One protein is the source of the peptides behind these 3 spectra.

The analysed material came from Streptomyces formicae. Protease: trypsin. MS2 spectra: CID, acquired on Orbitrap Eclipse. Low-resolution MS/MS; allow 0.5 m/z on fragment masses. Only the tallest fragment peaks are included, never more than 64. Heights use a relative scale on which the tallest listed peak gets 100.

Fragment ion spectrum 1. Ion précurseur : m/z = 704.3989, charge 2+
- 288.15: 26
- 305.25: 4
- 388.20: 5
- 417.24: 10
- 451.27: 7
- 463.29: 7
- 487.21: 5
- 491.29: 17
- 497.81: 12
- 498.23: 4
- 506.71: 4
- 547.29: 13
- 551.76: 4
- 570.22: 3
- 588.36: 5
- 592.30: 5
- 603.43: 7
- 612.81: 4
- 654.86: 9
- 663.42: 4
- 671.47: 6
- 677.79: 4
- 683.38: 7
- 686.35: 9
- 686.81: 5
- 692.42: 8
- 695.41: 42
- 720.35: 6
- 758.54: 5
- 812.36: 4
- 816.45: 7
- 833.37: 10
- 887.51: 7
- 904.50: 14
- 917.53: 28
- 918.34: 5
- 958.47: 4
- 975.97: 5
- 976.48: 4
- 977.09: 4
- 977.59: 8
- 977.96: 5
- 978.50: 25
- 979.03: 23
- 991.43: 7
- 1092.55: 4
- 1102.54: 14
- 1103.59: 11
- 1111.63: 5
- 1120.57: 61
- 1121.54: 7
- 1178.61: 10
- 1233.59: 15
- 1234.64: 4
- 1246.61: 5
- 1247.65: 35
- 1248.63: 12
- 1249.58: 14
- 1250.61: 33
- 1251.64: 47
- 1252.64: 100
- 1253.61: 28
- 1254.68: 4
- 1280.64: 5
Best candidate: [TMTpro]-WTQLASEIR, 99%
Marked peaks: 288.15 (y2); 417.24 (y3); 463.29 (a1); 487.21 (y4-NH3); 491.29 (b1); 592.30 (b2); 692.42 (a3); 695.41 (prec-H2O++); 720.35 (b3); 833.37 (b4); 887.51 (b5-NH3); 904.50 (b5); 917.53 (y8); 918.34 (y8 iso1); 991.43 (b6); 1092.55 (a7); 1102.54 (b7-H2O); 1120.57 (b7); 1121.54 (b7 iso1); 1233.59 (b8); 1234.64 (b8 iso1)

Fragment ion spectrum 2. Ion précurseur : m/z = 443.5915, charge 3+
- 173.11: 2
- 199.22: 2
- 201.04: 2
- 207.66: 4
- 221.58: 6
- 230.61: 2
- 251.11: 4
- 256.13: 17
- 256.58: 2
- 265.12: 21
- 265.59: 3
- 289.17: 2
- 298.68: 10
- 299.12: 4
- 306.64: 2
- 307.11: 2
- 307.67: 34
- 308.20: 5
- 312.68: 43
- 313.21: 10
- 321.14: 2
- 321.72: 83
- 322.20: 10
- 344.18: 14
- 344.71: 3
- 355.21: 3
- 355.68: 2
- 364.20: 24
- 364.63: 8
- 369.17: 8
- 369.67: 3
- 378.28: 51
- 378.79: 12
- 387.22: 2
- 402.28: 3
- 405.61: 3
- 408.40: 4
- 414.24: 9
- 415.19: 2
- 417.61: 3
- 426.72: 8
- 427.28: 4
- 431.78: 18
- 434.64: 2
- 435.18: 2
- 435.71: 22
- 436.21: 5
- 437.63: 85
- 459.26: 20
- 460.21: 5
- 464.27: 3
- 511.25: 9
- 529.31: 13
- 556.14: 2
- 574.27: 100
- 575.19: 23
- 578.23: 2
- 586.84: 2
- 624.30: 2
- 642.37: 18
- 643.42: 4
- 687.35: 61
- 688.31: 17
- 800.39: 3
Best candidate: [TMTpro]-HSLIDGINR, 99%
Marked peaks: 265.12 (b2++); 289.17 (y2); 321.72 (b3++); 344.18 (y6++); 369.17 (b4-H2O++); 378.28 (b4++); 402.28 (y3); 414.24 (a1); 437.63 (prec-H2O+++); 459.26 (y4); 460.21 (y4 iso1); 464.27 (b6++); 511.25 (b2-H2O); 529.31 (b2); 574.27 (y5); 575.19 (y5 iso1); 642.37 (b3); 643.42 (b3 iso1); 687.35 (y6); 688.31 (y6 iso1); 800.39 (y7)

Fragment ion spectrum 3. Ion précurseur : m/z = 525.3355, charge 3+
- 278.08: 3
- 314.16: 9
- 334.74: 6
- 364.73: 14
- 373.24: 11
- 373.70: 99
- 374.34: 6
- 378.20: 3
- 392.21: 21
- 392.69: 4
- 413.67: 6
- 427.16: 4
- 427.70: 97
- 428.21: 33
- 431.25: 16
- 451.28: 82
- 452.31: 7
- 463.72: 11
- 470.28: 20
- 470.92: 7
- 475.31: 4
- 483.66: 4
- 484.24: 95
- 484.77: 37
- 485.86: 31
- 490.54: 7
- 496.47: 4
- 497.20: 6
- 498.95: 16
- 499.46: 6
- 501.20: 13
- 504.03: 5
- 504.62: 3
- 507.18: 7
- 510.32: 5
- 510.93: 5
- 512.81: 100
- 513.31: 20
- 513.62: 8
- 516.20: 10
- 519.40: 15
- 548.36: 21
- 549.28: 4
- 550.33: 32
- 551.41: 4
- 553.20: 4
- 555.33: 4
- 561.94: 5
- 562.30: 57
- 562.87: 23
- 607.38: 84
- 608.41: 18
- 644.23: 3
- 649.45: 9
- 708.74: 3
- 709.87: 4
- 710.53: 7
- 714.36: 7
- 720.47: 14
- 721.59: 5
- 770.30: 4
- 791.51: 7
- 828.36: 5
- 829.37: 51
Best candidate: [TMTpro]-LHLDALGVK[TMTpro], 99%
Marked peaks: 392.21 (b4++); 427.70 (b5++); 451.28 (y1); 452.31 (y1 iso1); 484.24 (b6++); 510.32 (y7++); 512.81 (b7++); 519.40 (prec-H2O+++); 550.33 (y2); 551.41 (y2 iso1); 555.33 (b2); 562.30 (b8++); 607.38 (y3); 608.41 (y3 iso1); 720.47 (y4); 721.59 (y4 iso1); 791.51 (y5)

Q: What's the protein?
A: Adenosylhomocysteinase (ahcY, A0A291Q9P7).

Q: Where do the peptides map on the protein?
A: WTQLASEIR (194-202), HSLIDGINR (248-256), LHLDALGVK (449-457).

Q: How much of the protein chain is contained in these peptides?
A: 6% coverage, from 27 of 484 residues.